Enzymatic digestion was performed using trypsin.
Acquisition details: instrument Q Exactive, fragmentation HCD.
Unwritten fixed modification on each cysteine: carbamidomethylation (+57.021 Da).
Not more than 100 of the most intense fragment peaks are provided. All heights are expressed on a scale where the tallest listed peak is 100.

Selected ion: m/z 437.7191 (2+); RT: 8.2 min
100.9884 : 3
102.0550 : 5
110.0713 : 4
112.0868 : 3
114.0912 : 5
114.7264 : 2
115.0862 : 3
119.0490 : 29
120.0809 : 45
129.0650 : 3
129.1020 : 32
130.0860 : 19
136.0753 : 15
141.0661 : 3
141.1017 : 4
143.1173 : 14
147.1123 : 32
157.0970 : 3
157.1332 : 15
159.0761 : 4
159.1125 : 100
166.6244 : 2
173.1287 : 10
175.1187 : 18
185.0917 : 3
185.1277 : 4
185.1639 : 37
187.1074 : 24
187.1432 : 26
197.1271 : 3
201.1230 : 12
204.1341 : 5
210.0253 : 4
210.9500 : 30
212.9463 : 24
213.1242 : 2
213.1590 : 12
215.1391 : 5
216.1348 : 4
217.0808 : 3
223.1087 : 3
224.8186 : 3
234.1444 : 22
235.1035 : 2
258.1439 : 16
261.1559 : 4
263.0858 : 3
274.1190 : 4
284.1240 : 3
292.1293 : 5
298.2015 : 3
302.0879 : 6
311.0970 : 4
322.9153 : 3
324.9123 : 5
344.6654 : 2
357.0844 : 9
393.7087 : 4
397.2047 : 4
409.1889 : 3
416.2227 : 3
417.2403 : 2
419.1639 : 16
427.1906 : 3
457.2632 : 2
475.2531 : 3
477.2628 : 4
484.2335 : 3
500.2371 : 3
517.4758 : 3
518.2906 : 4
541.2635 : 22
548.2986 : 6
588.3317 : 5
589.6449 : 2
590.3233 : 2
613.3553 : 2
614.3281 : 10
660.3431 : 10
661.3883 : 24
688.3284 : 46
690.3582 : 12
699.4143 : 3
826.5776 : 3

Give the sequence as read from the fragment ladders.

With m/z 437.7191 and charge 2+, the precursor has a neutral mass of 873.424 Da.

y ladder from the C-terminus, baseline water + proton = 19.018:
y1 147.1123: +128.0945 = K
y2 234.1444: +87.0321 = S
y3 397.2047: +163.0603 = Y
y4 484.2335: +87.0288 = S
y5 541.2635: +57.0300 = G
y6 688.3284: +147.0649 = F
The whole peptide (MH+) lies 186.10 above the last y ion, matching a gap that may be S + V (this step gives no order)

Putting the steps together: (186.10 Da)FGSYSK. This is not a full sequence.

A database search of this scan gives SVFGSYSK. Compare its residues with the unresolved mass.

SV weighs 186.100, for the gap of 186.10.
Total: 873.423 Da calculated, 873.424 Da from the precursor.

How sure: 99%
Ion assignments:
159.11,a2
688.33,y6
120.08,F immonium
147.11,y1
129.10,y1-H2O
187.11,b2
234.14,y2
541.26,y5
130.09,y1-NH3
136.08,Y immonium
292.13,internal FGS
397.20,y3
216.13,y2-H2O
274.12,internal FGS-H2O
484.23,y4
344.67,y6++